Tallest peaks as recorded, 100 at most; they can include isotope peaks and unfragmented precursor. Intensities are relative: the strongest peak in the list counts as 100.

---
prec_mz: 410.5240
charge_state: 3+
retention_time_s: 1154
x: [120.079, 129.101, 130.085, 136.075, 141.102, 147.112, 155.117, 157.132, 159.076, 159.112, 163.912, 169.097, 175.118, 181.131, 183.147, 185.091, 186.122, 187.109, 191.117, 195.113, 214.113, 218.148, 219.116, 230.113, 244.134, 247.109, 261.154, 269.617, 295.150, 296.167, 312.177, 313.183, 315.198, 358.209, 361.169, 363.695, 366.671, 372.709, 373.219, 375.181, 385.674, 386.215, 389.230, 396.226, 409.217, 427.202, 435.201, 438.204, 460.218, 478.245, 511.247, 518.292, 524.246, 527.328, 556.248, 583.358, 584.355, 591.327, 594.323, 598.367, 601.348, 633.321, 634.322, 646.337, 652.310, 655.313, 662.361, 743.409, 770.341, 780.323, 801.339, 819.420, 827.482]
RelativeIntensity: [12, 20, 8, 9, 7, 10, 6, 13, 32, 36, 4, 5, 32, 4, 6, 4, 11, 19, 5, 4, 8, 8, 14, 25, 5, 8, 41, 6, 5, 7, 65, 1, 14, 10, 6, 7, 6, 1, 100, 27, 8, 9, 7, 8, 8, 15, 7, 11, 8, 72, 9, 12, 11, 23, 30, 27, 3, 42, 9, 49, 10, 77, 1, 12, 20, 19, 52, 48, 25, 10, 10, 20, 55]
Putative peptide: M[+15.9949]VNVDVEDHR (confidence 99%)
Formula: C49H80N16O19S
Calculated mass: 1228.5506 Da
Mass error: -0.4 ppm
Taxon: Drosophila melanogaster
Order not shown by the fragments: M1-V2
Assigned peaks: {"312.18": "y2", "175.12": "y1", "556.25": "y4", "770.34": "y6", "655.31": "y5", "427.20": "y3", "219.12": "a2", "511.25": "b5-CH4SO", "247.11": "b2", "385.67": "y6^2+", "460.22": "b4", "435.20": "y7^2+", "269.62": "y4-H2O^2+", "295.15": "y2-NH3", "313.18": "y2 isotope"}

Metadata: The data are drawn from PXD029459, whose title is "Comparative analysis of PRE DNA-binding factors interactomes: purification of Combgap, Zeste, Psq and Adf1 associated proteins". The sample material stems from Drosophila melanogaster. Experimental condition: strain: S2 cells; material: nuclear extract; extract: immunoprecipitation eluate. Enzyme: trypsin. Acquisition instrument: Orbitrap Fusion Lumos.